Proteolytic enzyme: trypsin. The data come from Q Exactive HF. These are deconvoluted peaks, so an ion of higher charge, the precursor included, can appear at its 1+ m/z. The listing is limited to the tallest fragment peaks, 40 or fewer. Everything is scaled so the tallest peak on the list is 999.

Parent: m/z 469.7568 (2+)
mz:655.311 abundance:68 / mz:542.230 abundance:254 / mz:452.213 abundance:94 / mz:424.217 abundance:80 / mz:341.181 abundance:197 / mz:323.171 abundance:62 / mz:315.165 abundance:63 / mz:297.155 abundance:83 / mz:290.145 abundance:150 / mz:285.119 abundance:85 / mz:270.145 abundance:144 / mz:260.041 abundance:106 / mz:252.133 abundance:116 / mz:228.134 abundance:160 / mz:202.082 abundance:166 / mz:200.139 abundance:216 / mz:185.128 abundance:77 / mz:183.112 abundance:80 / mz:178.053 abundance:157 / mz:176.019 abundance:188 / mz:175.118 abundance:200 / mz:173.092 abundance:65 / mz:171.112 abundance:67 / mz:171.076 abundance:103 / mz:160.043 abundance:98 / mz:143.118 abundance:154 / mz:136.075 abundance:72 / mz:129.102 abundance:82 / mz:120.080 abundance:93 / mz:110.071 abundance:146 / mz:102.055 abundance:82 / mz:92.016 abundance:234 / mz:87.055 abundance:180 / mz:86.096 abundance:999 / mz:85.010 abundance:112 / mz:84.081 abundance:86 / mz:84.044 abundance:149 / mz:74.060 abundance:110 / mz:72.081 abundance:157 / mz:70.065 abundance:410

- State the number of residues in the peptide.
  It has 8 residues.

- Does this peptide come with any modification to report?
  None to report.

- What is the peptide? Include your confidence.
  - GLILHDDR: confident, 98%

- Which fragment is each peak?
    175.118 y1
  290.145 y2
  542.230 y4
  655.311 y5
  171.112 b2
  143.118 a2
  86.096 Imm-L/I
  110.071 Imm-H

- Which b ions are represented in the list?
  b2.